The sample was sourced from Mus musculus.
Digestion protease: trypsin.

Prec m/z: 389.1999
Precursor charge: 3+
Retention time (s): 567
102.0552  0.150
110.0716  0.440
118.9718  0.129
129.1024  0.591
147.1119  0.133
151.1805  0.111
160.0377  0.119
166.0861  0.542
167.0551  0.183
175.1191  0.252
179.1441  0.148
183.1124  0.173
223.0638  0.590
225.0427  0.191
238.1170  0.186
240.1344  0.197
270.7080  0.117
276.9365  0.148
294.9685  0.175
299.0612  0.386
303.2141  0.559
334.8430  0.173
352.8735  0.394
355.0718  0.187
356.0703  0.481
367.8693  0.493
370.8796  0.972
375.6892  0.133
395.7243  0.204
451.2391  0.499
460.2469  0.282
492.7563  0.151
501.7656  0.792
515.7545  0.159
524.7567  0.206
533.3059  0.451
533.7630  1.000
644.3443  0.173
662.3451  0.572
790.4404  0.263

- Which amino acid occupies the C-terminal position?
  The residue is arginine (R).

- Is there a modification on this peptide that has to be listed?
  Yes, specifically oxidation on M2.

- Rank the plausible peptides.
  1. VM(+15.99)EKETEKR (0.99)

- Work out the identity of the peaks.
  533.7630 y8++, 501.7656 y8-CH4SO++, 662.3451 y5+, 303.2141 y2+, 451.2391 y7-H2O++, 367.8693 p-CH4SO+++, 533.3059 y4+, 460.2469 y7++, 790.4404 y6+, 175.1191 y1+, 524.7567 y8-H2O++, 395.7243 y6++, 183.1124 b2-CH4SO+, 102.0552 Imm-E